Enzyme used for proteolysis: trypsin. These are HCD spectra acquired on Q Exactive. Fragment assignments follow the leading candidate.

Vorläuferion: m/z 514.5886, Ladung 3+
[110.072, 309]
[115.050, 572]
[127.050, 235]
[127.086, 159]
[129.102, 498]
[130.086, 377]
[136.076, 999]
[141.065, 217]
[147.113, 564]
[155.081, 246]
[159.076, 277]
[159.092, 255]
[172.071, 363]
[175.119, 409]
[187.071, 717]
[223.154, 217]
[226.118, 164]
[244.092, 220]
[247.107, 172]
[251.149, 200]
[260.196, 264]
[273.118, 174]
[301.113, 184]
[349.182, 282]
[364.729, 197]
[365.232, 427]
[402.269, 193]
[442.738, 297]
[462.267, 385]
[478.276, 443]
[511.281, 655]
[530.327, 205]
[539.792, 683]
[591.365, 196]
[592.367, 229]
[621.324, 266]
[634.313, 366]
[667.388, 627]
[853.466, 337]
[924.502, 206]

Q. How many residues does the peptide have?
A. The peptide has 15 residues.

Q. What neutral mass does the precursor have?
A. The m/z less the proton mass (1.00728), all multiplied by 3, is 1540.744 Da.

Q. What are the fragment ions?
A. 110.07 immonium H; 115.05 b2; 127.09 int GP-CO; 129.10 y1-H2O; 130.09 y1-NH3; 136.08 immonium Y; 147.11 y1; 155.08 int GP; 159.08 int GE-CO; 159.09 immonium W; 172.07 b3; 187.07 int GE; 226.12 int GPA; 244.09 int GGE; 260.20 y2; 273.12 a4; 301.11 b4; 402.27 y4; 511.28 y9++; 530.33 y5; 539.79 y10++; 621.32 y11++; 667.39 y6; 853.47 y7; 924.50 y8

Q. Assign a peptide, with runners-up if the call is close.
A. GGGEYGPAWHQAALK, 99%

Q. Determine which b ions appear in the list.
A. b2, b3 and b4.

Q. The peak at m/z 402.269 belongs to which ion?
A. The ion at m/z 402.269 is y4, corresponding to the last 4 residues (AALK), charge 1+.

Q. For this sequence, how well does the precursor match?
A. Error in ppm: +1.1 (calculated m/z 514.5880).

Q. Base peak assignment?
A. m/z 136.076 is labelled immonium Y, which refers to the immonium ion of tyrosine.